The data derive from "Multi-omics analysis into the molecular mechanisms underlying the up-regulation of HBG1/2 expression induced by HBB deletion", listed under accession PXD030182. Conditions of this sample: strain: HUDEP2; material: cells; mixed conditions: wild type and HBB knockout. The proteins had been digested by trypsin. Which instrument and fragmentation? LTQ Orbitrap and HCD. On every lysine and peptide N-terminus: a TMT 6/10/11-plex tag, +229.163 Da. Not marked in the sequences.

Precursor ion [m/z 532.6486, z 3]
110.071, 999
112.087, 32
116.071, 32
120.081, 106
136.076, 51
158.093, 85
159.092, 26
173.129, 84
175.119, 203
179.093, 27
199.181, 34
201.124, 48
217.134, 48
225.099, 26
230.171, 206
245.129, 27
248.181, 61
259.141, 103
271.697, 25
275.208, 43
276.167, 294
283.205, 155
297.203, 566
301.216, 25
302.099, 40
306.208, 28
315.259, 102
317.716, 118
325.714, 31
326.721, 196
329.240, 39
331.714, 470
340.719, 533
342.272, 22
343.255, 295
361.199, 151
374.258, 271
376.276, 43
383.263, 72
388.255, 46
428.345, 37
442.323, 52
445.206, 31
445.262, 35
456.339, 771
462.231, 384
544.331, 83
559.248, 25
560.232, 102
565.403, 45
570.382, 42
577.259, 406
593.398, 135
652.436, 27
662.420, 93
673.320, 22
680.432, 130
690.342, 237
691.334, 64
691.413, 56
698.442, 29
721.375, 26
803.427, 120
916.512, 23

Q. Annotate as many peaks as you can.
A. 175.119: y1, 276.167: y2, 462.231: y4, 577.259: y5, 690.342: y6, 803.427: y7, 916.512: y8, 343.255: b1, 456.339: b2, 593.398: b3, 297.203: b3++, 680.432: b4, 340.719: b4++, 158.093: y1-NH3, 259.141: y2-NH3, 445.206: y4-NH3, 559.248: y5-H2O, 560.232: y5-NH3, 673.320: y6-NH3, 662.420: b4-H2O, 331.714: b4-H2O++, 388.255: b5-H2O++, 315.259: a1, 428.345: a2, 565.403: a3, 652.436: a4, 173.129: internal SI-CO, 201.124: internal SI, 225.099: internal HS, 302.099: internal N[Deamidated]GE, 110.071: imm H, 112.087: imm R-NH3, 230.171: tag ion

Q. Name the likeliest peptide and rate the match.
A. ILHSILLN[Deamidated]GETR 0.99